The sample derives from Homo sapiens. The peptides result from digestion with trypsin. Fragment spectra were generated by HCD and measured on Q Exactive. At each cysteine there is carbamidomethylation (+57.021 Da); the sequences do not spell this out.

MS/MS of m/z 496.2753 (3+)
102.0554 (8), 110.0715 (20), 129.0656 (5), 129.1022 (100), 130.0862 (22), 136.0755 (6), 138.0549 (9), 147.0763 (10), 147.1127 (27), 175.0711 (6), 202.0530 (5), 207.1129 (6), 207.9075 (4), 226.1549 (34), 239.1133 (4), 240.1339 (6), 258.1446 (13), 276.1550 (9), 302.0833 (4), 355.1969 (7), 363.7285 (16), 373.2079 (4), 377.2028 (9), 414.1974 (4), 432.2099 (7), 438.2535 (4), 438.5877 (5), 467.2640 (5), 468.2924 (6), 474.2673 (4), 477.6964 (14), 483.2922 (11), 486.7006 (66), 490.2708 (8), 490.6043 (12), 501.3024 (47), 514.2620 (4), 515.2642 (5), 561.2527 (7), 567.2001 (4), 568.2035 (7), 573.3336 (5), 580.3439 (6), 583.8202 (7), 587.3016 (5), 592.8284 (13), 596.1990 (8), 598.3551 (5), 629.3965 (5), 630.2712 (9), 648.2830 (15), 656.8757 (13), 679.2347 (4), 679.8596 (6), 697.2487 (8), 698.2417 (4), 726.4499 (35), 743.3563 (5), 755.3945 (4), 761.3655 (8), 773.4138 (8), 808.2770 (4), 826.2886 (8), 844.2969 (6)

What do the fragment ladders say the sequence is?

Precursor: m/z 496.2753; charge: 3+; neutral mass: 1485.804 Da.

y ladder, starting at 19.018 for water plus a proton, read from the C-terminus:
y1 147.1127: +128.0949 = K
y2 276.1550: +129.0423 = E
y4 501.3024: +225.1474 = tentatively K + P, order unknown
y5 629.3965: +128.0941 = K
y6 726.4499: +97.0534 = P
MH+ - last y ion: 760.36 = a gap, left open

Reading the b ions from the N-terminus, with a proton (1.007) as the start:
b2 175.0711: +174.0638 = tentatively S + S
b4 432.2099: +257.1388 = tentatively E + K, or R + T, order unknown
b5 561.2527: +129.0428 = E
b6 648.2830: +87.0303 = S
b7 761.3655: +113.0825 = L/I

Putting the steps together: <gap 174.0638><gap 257.1388>ESLPK<gap 225.1474>EK. This is not a full sequence. L is written for L/I.

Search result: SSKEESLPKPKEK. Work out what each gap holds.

SS accounts for the 174.0638 gap (calc. 174.064).
KE accounts for the 257.1388 gap (calc. 257.138).
PK accounts for the 225.1474 gap (calc. 225.148).
Whole peptide: calculated 1485.804 Da, measured 1485.804.

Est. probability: 99%
Peaks accounted for: y1-H2O 129.1022; y4 501.3024; y6 726.4499; internal-PK 226.1549; y1 147.1127; y1-NH3 130.0862; y6 2+ 363.7285; b6 648.2830; y2-H2O 258.1446; y11 2+ 656.8757; y10 2+ 592.8284; parent-NH3 3+ 490.6043; y4-H2O 483.2922; a2 147.0763; b6-H2O 630.2712; y2 276.1550; imm(E) 102.0554; b7 761.3655; parent-H2O 3+ 490.2708; y10-H2O 2+ 583.8202; b4 432.2099; b5 561.2527; internal-PKE 355.1969; b2 175.0711; internal-PKPKE 580.3439; y5 629.3965; y11 3+ isotope 438.5877; y12 3+ 467.2640; b7-H2O 743.3563; y11 3+ 438.2535; b4-H2O 414.1974